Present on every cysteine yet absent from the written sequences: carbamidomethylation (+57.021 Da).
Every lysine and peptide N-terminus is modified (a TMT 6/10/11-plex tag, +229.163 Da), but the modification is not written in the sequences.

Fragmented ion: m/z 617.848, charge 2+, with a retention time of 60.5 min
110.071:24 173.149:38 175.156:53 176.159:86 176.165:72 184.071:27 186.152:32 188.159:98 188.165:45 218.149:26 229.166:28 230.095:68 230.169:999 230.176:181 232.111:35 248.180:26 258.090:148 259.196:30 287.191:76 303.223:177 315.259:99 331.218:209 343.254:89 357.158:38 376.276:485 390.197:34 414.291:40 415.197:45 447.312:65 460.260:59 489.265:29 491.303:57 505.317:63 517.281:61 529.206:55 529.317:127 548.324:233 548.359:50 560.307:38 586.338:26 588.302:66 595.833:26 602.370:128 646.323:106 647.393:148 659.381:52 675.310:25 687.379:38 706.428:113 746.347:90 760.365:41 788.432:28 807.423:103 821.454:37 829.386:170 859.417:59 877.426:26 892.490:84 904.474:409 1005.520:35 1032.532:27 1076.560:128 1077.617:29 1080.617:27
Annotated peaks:
- cleaved tag, 230.169
- a1, 303.223
- b1, 331.218
- PCV internal, 357.158
- y1, 376.276
- y2, 491.303
- PCVGD internal, 529.206
- y3, 548.324
- a3, 560.307
- b3, 588.302
- y4, 647.393
- y5, 807.423
- b6, 859.417
- y6, 904.474
Matches:
1. TPCVGDK, probability 0.99
Modified residues: only the fixed ones
Elemental formula: C47[13C]8H93N11[15N]2O16S
Theoretical neutral mass: 1233.6793 Da
Share of listed intensity explained: 50%
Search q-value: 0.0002

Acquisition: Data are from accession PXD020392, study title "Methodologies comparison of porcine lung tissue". Species sampled: Sus scrofa domesticus. Lung proteins extracted by boiling in SDS/NP-40 lysis buffer, BCA and in-gel quantitation, TMT 11-plex labelling, peptide fractionation, Orbitrap LC-MS with MS2, SPS-MS3 or RTS-MS3 acquisition. Sample details: material: lung tissue; tmt mix: control and hydrogen sulfide inhalation lung samples; fraction: fraction 4. Protein cleavage by trypsin. Instrument: Orbitrap Fusion Lumos (fragmentation by HCD).